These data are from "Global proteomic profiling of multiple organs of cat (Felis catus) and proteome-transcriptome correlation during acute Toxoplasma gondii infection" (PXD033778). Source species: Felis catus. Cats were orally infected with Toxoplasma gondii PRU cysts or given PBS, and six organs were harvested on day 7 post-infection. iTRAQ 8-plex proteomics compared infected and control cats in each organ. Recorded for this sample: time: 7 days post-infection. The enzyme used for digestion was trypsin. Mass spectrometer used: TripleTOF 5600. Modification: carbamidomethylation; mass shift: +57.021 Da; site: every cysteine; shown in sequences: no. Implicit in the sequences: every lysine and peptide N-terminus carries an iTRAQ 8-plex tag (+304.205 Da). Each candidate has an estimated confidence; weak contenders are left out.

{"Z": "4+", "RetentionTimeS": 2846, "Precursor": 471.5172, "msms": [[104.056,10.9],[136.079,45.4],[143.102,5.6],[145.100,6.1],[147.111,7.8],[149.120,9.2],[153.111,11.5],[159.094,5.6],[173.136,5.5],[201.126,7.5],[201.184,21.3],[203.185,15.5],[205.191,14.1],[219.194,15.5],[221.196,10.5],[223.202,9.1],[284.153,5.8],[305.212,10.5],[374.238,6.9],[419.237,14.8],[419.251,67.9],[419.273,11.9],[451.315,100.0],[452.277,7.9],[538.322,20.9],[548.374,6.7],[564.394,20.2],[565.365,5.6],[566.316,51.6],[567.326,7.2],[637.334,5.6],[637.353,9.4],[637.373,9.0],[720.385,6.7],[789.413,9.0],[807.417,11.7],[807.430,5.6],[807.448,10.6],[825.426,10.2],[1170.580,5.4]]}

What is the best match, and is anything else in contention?
NFATSLYSMIK (99%)

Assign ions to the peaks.
451.315 [y1]; 419.251 [b1]; 566.316 [b2]; 538.322 [a2]; 564.394 [y2]; 825.426 [b5]; 637.353 [b3]; 720.385 [b4-H2O]; 807.430 [b5-H2O]; 1170.580 [b8-H2O]

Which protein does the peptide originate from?
Annexin (ANXA5, A0ABI7XV86), residues 293 to 303.

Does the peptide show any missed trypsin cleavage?
No site was missed.

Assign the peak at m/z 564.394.
The identity of the m/z 564.394 peak is y2: the last 2 residues (IK), charge 1+.